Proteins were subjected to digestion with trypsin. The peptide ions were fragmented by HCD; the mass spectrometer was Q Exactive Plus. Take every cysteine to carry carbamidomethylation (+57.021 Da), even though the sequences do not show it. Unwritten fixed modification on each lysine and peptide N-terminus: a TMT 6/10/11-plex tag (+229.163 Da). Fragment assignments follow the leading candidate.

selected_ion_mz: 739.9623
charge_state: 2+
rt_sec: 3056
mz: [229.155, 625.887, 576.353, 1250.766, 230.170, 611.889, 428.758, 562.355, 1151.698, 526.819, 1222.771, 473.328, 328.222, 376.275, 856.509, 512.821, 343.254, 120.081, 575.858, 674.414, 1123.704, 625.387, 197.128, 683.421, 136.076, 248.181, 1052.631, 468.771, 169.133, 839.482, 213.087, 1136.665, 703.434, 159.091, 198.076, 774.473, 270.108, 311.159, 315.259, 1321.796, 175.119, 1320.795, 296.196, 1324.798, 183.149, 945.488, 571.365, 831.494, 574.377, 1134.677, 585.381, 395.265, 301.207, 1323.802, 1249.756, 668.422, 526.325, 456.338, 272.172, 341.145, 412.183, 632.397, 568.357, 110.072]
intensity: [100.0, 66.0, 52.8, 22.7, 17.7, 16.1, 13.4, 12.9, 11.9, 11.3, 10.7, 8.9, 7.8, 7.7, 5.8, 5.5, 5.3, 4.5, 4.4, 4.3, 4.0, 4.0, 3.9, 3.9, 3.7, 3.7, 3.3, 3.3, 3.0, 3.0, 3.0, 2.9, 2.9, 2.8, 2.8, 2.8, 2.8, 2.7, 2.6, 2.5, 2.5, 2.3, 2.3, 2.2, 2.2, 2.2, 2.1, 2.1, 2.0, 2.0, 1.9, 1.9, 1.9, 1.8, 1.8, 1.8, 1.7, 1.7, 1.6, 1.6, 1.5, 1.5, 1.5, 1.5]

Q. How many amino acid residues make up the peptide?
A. 11 residues in total.

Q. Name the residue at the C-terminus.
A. Leucine or isoleucine (L/I)

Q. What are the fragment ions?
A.
229.16,y2
328.22,y3
1136.67,y10
343.25,b1
456.34,b2
585.38,b3
856.51,b5
428.76,b5^2
1052.63,b7
526.82,b7^2
1151.70,b8
576.35,b8^2
1250.77,b9
625.89,b9^2
674.41,b10^2
839.48,b5-NH3
468.77,b6-NH3^2
1134.68,b8-NH3
315.26,a1
1123.70,a8
1222.77,a9
169.13,internal PV-CO
197.13,internal PV
213.09,internal DP
296.20,internal PVV
395.27,internal PVVV
230.17,intact tag

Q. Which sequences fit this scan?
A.
1. ILERDPVVVPL, almost certain, 99%

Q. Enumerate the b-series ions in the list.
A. b1, b2, b3, b5, b7, b8, b9 and b10.

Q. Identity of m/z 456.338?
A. m/z 456.338 corresponds to b2, i.e. the first 2 residues (IL), charge 1+.

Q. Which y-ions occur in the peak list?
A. y2, y3 and y10.

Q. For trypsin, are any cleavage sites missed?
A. The missed-cleavage count is 1, with no cut after R4.